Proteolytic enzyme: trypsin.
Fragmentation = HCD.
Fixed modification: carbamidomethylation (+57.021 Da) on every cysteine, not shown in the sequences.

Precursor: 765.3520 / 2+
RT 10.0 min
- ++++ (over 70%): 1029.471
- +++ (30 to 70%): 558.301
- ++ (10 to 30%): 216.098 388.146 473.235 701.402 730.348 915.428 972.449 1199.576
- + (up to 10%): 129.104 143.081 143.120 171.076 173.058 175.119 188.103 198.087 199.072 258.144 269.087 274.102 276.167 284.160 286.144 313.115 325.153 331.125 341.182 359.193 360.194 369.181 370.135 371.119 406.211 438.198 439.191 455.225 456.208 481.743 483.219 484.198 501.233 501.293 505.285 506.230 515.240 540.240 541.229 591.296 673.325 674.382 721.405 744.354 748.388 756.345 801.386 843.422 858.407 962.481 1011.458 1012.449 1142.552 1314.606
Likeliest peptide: NTDGIGGGGAGDGPQTR
Chance of being right: 99%
PTMs: none
Molecular formula: C59H96N22O26
Calculated monoisotopic mass: 1528.6866 Da
Explained intensity: 81%
Backbone bonds with an ion: 13 of 16
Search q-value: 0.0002
Neutral mass: 1528.689 Da
Labelled peaks:
y1+: 175.12
a2+: 188.10
b2-H2O+: 198.09
b2-NH3+: 199.07
b2+: 216.10
int. TDG: 274.10
y2+: 276.17
b3-H2O+: 313.12
b3+: 331.13
b4-H2O+: 370.14
b4-NH3+: 371.12
b4+: 388.15
a5+: 473.24
b5-H2O+: 483.22
b5+: 501.23
y12-H2O++: 506.23
y12++: 515.24
b6-H2O+: 540.24
b6-NH3+: 541.23
y5+: 558.30
y6+: 673.33
y7+: 730.35
precursor-H2O++: 756.35
y8+: 801.39
y9+: 858.41
y10+: 915.43
y11+: 972.45
y12-H2O+: 1011.46
y12-NH3+: 1012.45
y12+: 1029.47
y13+: 1142.55
y14+: 1199.58
y15+: 1314.61